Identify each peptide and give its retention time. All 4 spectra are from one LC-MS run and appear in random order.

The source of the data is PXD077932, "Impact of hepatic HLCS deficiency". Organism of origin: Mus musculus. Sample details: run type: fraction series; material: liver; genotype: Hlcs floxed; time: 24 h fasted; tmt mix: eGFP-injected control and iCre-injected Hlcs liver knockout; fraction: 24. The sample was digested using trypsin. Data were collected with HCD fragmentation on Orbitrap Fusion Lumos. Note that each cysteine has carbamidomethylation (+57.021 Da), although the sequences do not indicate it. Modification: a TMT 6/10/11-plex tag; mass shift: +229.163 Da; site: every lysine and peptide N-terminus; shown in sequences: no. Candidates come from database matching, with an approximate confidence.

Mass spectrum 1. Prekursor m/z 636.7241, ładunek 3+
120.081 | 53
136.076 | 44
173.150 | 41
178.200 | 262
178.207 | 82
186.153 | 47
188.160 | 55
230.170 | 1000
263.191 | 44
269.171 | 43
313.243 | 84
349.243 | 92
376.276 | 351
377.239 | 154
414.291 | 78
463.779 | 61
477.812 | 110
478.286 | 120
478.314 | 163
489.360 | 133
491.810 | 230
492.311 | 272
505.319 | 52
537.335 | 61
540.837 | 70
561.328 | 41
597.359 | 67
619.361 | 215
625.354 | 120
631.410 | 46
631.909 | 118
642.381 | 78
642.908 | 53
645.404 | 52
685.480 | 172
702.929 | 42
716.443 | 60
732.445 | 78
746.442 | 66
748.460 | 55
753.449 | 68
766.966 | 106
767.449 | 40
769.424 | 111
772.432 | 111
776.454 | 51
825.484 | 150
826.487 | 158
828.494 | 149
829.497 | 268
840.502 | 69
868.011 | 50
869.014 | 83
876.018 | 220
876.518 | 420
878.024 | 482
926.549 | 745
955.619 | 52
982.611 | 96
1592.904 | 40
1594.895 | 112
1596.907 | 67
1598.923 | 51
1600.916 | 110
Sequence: FTFKPPINEK
Estimated confidence: very strong
Peak labels:
  120.081 F immonium
  230.170 tag ion
  349.243 a1
  376.276 y1
  377.239 b1
  463.779 y6++
  478.286 b2
  491.810 b4++
  492.311 b4++ iso1
  505.319 y2
  597.359 a3
  619.361 y3
  625.354 b3
  645.404 b7++
  732.445 y4
  829.497 y5
  926.549 y6
  982.611 b4
RT: 59.8 min

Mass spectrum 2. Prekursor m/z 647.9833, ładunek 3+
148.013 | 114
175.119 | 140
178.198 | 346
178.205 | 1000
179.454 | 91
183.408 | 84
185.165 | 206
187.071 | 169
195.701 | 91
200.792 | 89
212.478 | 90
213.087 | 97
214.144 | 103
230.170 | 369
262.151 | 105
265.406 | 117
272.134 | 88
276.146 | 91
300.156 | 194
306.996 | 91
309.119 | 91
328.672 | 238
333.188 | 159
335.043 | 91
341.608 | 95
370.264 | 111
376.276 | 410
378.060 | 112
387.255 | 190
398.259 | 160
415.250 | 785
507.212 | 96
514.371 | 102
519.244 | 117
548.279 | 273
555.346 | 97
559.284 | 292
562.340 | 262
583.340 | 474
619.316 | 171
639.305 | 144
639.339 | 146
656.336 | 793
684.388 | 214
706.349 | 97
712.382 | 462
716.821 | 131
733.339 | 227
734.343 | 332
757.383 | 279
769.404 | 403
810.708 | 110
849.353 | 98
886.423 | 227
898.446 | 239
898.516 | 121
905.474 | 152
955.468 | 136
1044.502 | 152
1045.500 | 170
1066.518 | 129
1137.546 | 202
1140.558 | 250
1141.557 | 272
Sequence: GGAPAEGEGTETPPEASR
Estimated confidence: very strong
Peak labels:
  175.119 y1
  230.170 tag ion
  262.151 y2
  328.672 y6++
  333.188 y3
  387.255 a3
  415.250 b3
  555.346 a5
  559.284 y5
  583.340 b5
  639.305 y6-NH3
  656.336 y6
  684.388 a6
  712.382 b6
  757.383 y7
  769.404 b7
  886.423 y8
  898.446 b8
  955.468 b9
  1044.502 y10
  1045.500 y10 iso1
RT: 27.8 min

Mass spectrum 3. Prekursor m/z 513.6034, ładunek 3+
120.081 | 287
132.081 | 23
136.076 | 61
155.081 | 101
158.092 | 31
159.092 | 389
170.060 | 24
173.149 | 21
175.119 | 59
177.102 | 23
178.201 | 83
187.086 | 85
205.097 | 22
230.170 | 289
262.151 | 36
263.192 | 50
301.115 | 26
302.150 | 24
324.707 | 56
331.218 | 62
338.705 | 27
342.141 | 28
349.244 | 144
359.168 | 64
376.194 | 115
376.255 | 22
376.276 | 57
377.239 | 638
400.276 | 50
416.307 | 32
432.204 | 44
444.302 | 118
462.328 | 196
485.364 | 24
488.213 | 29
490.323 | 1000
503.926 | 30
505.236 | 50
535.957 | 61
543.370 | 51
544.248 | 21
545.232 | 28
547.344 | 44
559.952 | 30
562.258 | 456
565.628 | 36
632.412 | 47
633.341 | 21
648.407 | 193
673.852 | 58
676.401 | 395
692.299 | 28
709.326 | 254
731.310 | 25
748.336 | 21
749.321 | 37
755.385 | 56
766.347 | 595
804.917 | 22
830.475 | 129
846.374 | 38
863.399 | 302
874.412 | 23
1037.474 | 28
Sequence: FLWPGFGENSR
Estimated confidence: very strong
Peak labels:
  120.081 F immonium
  155.081 int. PG
  158.092 y1-NH3
  159.092 W immonium
  175.119 y1
  177.102 int. GF-CO
  205.097 int. GF
  230.170 tag ion
  262.151 y2
  301.115 int. GEN
  302.150 int. PGF
  349.244 a1
  359.168 y3-NH3
  376.194 y3
  377.239 b1
  432.204 y8++
  462.328 a2
  488.213 y4-NH3
  490.323 b2
  505.236 y4
  544.248 y5-H2O
  545.232 y5-NH3
  562.258 y5
  648.407 a3
  676.401 b3
  692.299 y6-NH3
  709.326 y6
  748.336 y7-H2O
  749.321 y7-NH3
  766.347 y7
  830.475 b5
  846.374 y8-NH3
  863.399 y8
RT: 71.3 min

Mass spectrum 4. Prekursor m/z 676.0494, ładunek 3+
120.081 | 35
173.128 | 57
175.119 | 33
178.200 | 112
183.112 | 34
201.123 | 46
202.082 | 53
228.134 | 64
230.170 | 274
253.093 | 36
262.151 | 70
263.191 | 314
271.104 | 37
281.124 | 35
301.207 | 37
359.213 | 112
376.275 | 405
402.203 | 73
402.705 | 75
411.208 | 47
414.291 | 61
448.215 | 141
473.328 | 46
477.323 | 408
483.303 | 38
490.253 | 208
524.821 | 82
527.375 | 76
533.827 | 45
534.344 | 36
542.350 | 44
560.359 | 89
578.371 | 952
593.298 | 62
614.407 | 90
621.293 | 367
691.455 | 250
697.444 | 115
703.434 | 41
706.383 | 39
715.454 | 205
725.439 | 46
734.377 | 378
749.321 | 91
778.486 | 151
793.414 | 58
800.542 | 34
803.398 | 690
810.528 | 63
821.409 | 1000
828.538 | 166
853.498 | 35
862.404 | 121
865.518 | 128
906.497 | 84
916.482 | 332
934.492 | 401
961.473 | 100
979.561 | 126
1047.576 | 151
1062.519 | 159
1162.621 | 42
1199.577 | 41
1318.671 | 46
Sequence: EMMLSIINSSITTK
Estimated confidence: very strong
Peak labels:
  173.128 int. LS-CO
  183.112 int. LS-H2O
  201.123 int. LS
  202.082 int. NS
  228.134 int. IN
  230.170 tag ion
  359.213 b1
  376.275 y1
  477.323 y2
  490.253 b2
  560.359 y3-H2O
  578.371 y3
  593.298 a3
  621.293 b3
  691.455 y4
  706.383 a4
  734.377 b4
  778.486 y5
  793.414 a5
  803.398 b5-H2O
  821.409 b5
  865.518 y6
  906.497 a6
  916.482 b6-H2O
  934.492 b6
  979.561 y7
  1047.576 b7
RT: 71.9 min